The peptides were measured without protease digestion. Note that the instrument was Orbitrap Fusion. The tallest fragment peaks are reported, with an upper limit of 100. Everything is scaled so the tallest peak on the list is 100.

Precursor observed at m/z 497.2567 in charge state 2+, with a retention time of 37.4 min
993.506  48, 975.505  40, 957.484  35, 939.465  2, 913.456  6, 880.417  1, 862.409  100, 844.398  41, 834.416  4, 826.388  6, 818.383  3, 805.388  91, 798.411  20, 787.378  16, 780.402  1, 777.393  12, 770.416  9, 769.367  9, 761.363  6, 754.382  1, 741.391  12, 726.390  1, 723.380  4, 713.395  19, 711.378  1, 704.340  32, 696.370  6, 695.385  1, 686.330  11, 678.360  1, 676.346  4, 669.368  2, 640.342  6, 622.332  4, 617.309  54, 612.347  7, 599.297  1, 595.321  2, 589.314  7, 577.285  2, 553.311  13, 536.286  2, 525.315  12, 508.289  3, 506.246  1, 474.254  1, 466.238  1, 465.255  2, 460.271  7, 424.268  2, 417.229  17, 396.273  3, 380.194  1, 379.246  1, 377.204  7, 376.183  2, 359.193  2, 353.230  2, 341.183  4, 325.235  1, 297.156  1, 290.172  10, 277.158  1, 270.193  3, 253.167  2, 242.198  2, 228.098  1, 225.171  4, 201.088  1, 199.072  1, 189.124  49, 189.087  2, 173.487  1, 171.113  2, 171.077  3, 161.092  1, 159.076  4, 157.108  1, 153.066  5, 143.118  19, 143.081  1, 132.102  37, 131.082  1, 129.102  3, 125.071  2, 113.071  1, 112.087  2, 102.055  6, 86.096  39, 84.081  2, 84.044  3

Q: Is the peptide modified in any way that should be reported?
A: Yes. What should be reported: oxidation on M3.

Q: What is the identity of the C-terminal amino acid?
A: Leucine or isoleucine (L/I)

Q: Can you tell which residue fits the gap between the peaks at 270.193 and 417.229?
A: Gap: 147.036 | Match: methionine (M) with oxidation | Residue mass: 147.035

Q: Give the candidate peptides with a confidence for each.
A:
  RLM[+15.9949]AESTGL, 99%

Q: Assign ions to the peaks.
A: imm E-H2O at 84.044, imm L/I at 86.096, imm E at 102.055, imm R-NH3 at 112.087, TG-CO internal at 131.082, y1 at 132.102, TG internal at 159.076, ST-CO internal at 161.092, ST-H2O internal at 171.077, y2-H2O at 171.113, ST internal at 189.087, y2 at 189.124, AE internal at 201.088, a2 at 242.198, b2-NH3 at 253.167, b2 at 270.193, y3 at 290.172, b3-CH4SO at 353.230, y4-H2O at 359.193, y4 at 377.204, b3 at 417.229, b4-CH4SO at 424.268, prec-CH4SO^2+ at 465.255, y5 at 506.246, b5-CH4SO at 553.311, y6 at 577.285, a5 at 589.314, b5-H2O at 599.297, b5 at 617.309, b6-CH4SO at 640.342, a6 at 676.346, b6-H2O at 686.330, b6 at 704.340, b7-CH4SO at 741.391, a7 at 777.393, b7-H2O at 787.378, b8-CH4SO at 798.411, b7 at 805.388, a8 at 834.416, b8-H2O at 844.398, b8 at 862.409, prec at 993.506

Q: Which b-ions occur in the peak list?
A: b2, b3, b5, b6, b7 and b8.

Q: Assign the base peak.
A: The ion b8 accounts for m/z 862.409: the first 8 residues (RLMAESTG), charge 1+.

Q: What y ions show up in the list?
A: y1, y2, y3, y4, y5 and y6.